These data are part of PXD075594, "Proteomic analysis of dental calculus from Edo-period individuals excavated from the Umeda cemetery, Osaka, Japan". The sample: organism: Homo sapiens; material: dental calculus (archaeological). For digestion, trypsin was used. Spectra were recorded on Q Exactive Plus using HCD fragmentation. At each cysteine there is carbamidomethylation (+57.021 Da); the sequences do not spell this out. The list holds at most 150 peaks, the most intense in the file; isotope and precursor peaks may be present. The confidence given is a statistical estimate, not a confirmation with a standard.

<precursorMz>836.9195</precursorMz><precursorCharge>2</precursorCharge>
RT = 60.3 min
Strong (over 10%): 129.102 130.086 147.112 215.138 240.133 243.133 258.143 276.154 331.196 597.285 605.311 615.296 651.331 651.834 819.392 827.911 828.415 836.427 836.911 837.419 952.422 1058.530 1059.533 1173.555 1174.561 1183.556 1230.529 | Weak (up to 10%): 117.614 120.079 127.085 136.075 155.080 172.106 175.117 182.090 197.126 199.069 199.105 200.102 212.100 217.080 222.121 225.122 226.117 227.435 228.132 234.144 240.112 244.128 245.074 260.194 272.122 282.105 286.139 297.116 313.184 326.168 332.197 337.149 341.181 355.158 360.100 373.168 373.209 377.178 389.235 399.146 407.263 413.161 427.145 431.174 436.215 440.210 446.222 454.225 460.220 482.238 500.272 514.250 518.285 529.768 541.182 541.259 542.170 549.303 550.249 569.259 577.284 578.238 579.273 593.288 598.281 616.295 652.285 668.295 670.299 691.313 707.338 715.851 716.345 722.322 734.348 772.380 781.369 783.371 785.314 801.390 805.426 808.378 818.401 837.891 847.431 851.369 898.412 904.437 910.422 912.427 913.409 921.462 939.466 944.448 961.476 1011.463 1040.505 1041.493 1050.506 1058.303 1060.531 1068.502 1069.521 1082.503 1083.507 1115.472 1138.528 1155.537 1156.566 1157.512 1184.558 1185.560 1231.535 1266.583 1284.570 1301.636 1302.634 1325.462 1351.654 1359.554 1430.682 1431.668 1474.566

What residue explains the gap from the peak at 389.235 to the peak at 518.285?
The spacing comes out at 129.050. That corresponds to glutamate (E), residue mass 129.043.

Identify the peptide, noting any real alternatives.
{"Q[Deamidated]LEKDPNLESELEK": "99%"}

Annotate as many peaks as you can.
147.112 → y1 +K
276.154 → y2 +E
389.235 → y3 +L
518.285 → y4 +E
605.311 → y5 +S
734.348 → y6 +E
847.431 → y7 +L
961.476 → y8 +N
1058.530 → y9 +P
529.768 → y9^2
1173.555 → y10 +D
1301.636 → y11 +K
651.331 → y11^2
1430.682 → y12 +E
715.851 → y12^2
772.380 → y13^2 +L
243.133 → b2 +Q[Deamidated]L
500.272 → b4 +EK
615.296 → b5 +D
939.466 → b8 +PNL
1068.502 → b9 +E
1155.537 → b10 +S
1284.570 → b11 +E
129.102 → y1-H2O
130.086 → y1-NH3
258.143 → y2-H2O
716.345 → y6-H2O
944.448 → y8-NH3
1040.505 → y9-H2O
1041.493 → y9-NH3
707.338 → y12-NH3^2
225.122 → b2-H2O
597.285 → b5-H2O
808.378 → b7-H2O
921.462 → b8-H2O
1050.506 → b9-H2O
1138.528 → b10-NH3
1266.583 → b11-H2O
215.138 → a2
827.911 → p-H2O^2
836.911 → p^2
199.069 → ES-H2O internal
212.100 → PN internal
217.080 → ES internal
228.132 → NL internal
244.128 → KD internal
341.181 → KDP internal
355.158 → EKD-H2O internal
373.168 → EKD internal
440.210 → DPNL internal
454.225 → PNLE internal
541.259 → PNLES internal
670.299 → PNLESE internal
616.295 → b5 M+1
651.834 → y11^2 M+1
828.415 → p-H2O^2 M+1
1059.533 → y9 M+1
1060.531 → y9 M+2
1174.561 → y10 M+1
1302.634 → y11 M+1

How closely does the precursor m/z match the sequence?
Calculated m/z 836.9174 implies an error of +2.5 ppm.

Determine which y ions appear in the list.
y1, y2, y3, y4, y5, y6, y7, y8, y9, y10, y11, y12 and y13.